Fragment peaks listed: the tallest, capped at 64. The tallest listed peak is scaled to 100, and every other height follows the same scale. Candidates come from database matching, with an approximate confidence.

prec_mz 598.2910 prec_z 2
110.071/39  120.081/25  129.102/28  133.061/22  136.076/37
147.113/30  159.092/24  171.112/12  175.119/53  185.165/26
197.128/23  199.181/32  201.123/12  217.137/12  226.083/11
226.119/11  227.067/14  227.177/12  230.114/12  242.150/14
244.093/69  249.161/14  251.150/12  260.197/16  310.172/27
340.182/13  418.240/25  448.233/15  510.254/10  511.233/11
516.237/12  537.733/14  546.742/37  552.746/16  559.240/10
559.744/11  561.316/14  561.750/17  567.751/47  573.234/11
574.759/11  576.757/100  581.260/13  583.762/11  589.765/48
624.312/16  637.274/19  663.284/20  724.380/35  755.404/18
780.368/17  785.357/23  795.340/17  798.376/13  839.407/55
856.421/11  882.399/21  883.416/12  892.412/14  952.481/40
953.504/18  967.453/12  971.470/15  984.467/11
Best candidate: DQIDYIIC(+57.02)R - 99%
Elemental formula: C51H82N14O17S; Error: -2.4 ppm; Intensity explained: 21%; Backbone bonds with an ion: 6 of 8; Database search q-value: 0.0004; Measured neutral mass: 1194.567 Da; Order not shown by the fragments: D1-Q2, I7-C8
Peak labels: 136.076 [Y immonium]; 175.119 [y1]; 226.083 [b2-18]; 227.067 [b2-17]; 244.093 [b2]; 448.233 [y3]; 561.316 [y4]; 724.380 [y5]; 839.407 [y6]

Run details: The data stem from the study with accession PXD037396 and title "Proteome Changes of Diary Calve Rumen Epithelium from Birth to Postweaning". The sample was obtained from Bos taurus. The sample was digested using trypsin. Precursors were fragmented using HCD; instrument: Q Exactive HF.